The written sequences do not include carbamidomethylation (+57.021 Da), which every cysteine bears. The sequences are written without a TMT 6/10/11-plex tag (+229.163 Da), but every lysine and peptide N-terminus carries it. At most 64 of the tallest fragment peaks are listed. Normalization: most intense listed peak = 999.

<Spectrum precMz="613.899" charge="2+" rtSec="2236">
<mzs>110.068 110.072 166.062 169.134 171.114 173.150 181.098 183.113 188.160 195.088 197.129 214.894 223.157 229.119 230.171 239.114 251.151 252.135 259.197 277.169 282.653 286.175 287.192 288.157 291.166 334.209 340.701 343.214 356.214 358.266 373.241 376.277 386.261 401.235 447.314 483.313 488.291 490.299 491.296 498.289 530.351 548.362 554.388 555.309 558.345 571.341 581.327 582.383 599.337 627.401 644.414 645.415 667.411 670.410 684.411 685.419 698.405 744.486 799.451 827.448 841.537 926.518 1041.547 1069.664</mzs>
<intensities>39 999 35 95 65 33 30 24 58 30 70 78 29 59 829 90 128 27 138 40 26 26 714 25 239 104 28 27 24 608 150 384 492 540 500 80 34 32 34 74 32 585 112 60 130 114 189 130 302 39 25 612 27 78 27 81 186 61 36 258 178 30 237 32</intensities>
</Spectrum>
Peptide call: GVPVPTAK
Confidence: almost certain, 99%
Other possibilities: nothing close
Calculated mass: 1225.7800 Da
Share of listed intensity explained: 53%
Bonds covered: 7 of 7
Protein match: Titin (Ttn, A2ASS6)
Protein positions: 19325-19332
Observed mass: 1225.783 Da
Residues the ladder does not order: none
Peak annotations: y1 at 376.28, y2 at 447.31, y3 at 548.36, y4 at 645.42, y5 at 744.49, y6 at 841.54, b1 at 287.19, b2 at 386.26, b3 at 483.31, b4 at 582.38, y3-H2O at 530.35, y4-H2O at 627.40, a1 at 259.20, a2 at 358.27, a4 at 554.39, int. VP-CO at 169.13, int. VP at 197.13, whole tag at 230.17

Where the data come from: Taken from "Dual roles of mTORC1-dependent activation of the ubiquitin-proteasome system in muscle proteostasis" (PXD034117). This one is from Mus musculus. Conditions of this sample: material: skeletal muscle. Proteins were digested with trypsin. Spectrometer: Q Exactive HF.